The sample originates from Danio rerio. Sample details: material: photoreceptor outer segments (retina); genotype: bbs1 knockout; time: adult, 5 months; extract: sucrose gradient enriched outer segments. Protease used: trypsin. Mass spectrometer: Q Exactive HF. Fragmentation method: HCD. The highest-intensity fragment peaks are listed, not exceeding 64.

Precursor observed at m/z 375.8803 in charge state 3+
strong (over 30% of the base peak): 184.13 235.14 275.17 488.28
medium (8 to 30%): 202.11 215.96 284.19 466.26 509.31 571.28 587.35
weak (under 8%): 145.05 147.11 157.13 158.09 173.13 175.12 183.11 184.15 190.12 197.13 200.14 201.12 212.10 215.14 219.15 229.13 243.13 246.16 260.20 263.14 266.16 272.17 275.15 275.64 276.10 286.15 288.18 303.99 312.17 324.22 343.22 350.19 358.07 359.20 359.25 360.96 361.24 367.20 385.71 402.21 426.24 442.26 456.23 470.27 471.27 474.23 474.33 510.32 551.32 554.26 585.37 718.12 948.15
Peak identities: y(1)-NH3+ 158.09, y(1)+ 175.12, a(2)+ 215.14, b(2)+ 243.13, y(2)+ 272.17, y(5)++ 286.15, y(6)++ 350.19, y(3)+ 359.20, y(7)++ 385.71, y(8)++ 442.26, y(4)+ 474.23, y(5)-NH3+ 554.26, y(5)+ 571.28
Suggested sequence: ELLAKPDSPR, fairly high, 90%
Modifications: none | Chemical formula: C49H84N14O16 | Share of listed intensity explained: 12% | Source protein: Phosphatidylinositol transfer protein beta isoform (pitpnb, F1QRW4) | Location: 180-189 | Organism: Danio rerio